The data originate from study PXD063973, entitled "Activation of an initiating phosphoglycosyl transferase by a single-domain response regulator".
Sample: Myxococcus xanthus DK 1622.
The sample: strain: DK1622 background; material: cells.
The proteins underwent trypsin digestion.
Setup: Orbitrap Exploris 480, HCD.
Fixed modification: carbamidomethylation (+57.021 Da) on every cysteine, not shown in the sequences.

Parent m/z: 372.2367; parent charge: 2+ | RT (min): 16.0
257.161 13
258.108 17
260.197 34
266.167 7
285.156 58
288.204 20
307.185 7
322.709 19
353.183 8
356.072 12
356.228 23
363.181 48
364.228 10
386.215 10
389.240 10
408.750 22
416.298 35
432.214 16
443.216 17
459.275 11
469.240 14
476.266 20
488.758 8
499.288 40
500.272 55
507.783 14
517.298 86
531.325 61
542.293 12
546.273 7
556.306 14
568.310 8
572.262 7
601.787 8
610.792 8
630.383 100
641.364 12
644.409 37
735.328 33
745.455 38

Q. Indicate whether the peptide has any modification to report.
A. No modifications to list.

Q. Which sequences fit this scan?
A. ILAGELK
Reliability: 90%
Lower-ranked matches: nothing close

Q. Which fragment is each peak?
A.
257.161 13 unassigned
258.108 17 int. AGE
260.197 34 y(2)
266.167 7 unassigned
285.156 58 unassigned
288.204 20 unassigned
307.185 7 y(6)-NH3++
322.709 19 unassigned
353.183 8 unassigned
356.072 12 unassigned
356.228 23 unassigned
363.181 48 unassigned
364.228 10 unassigned
386.215 10 unassigned
389.240 10 y(3)
408.750 22 unassigned
416.298 35 unassigned
432.214 16 unassigned
443.216 17 unassigned
459.275 11 unassigned
469.240 14 unassigned
476.266 20 unassigned
488.758 8 unassigned
499.288 40 y(5)-H2O
500.272 55 y(5)-NH3
507.783 14 unassigned
517.298 86 y(5)
531.325 61 unassigned
542.293 12 unassigned
546.273 7 unassigned
556.306 14 unassigned
568.310 8 unassigned
572.262 7 unassigned
601.787 8 unassigned
610.792 8 unassigned
630.383 100 y(6)
641.364 12 unassigned
644.409 37 unassigned
735.328 33 unassigned
745.455 38 unassigned
Probable co-eluting peptide: VKGAPDTATLDKLR (4+, m/z 371.97): y(2) 288.20, b(4) 356.23, y(3) 416.30, y(4) 531.33, b(6) 568.31, y(5) 644.41, y(6) 745.46